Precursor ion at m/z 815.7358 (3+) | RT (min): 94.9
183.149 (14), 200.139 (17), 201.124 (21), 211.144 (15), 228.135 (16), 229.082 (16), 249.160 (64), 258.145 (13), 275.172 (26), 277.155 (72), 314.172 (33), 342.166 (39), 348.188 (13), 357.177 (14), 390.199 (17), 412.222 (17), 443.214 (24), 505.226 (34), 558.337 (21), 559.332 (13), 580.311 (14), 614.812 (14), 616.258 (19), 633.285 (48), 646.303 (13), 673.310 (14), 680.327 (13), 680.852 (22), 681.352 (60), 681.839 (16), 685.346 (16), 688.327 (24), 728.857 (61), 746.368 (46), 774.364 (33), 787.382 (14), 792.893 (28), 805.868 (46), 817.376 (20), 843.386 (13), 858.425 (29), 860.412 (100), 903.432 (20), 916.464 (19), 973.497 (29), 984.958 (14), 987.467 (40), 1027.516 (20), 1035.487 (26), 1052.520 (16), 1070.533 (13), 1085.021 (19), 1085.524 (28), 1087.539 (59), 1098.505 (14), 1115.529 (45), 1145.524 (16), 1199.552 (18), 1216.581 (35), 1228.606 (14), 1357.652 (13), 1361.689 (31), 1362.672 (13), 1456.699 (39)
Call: LYVTYFEGDEKLGLEPDTEAR [0.90]
Elemental formula: C110H165N25O38; Monoisotopic mass: 2444.1747 Da; Precursor error: +4.4 ppm; Matched intensity: 19%; Protein match: Alanine--tRNA ligase, mitochondrial (ALA1, P40825); Position in protein: 162-182; Organism: Saccharomyces cerevisiae; Residues whose order the peaks leave open: L1-Y2, F6-L12, G13-L14, P16-R21
Identified fragments: 249.160 a2; 277.155 b2; 688.327 y6; 817.376 y7; 903.432 y16(2+); 984.958 y17(2+); 987.467 y9; 1035.487 y18(2+); 1085.021 y19(2+); 1085.524 y19(2+) 13C

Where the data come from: The sample material stems from Saccharomyces cerevisiae. Digestion protease: trypsin. Acquisition details: instrument Q Exactive, fragmentation HCD.